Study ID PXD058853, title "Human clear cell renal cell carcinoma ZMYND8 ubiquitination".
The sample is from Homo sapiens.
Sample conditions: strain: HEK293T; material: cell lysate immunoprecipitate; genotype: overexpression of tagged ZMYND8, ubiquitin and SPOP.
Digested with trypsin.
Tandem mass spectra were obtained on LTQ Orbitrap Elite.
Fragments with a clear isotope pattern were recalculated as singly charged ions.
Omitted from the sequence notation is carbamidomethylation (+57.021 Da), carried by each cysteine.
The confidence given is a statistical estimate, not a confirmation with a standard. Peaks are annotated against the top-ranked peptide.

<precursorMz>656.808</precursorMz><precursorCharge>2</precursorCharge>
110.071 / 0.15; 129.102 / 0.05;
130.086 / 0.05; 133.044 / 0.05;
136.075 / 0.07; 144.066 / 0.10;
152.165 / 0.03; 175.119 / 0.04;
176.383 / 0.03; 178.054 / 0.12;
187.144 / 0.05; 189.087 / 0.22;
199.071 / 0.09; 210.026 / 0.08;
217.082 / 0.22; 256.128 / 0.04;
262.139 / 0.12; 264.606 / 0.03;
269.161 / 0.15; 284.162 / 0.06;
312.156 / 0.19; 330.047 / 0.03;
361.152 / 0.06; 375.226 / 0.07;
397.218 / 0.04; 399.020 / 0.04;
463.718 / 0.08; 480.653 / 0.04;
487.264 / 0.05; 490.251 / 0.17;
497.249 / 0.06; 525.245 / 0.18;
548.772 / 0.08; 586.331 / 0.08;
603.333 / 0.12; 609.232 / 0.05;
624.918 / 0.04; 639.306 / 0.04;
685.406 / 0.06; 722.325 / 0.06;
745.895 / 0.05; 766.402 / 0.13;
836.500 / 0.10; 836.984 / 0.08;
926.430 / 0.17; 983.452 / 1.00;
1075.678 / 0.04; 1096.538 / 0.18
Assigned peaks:
129.102 y1-18
130.086 y1-17
133.044 immonium C(cam)
136.075 immonium Y
189.087 a2
199.071 b2-18
217.082 b2
262.139 y2
312.156 b3-18
375.226 y3
463.718 y7(2+)
490.251 y4
548.772 y9(2+)
603.333 y5
766.402 y6
926.430 y7
983.452 y8
1096.538 y9
Candidate: DTIGCYLDIDK [very strong]
Modified residues: only the fixed ones | Formula: C56H89N13O21S | Calculated monoisotopic mass: 1311.6017 Da | Bond coverage: 8 of 10 | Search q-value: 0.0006 | Protein: ATP-dependent RNA helicase DDX1 (DDX1, Q92499) | Species: Homo sapiens | Neutral mass: 1311.601 Da | Order not shown by the fragments: D1-T2, D10-K11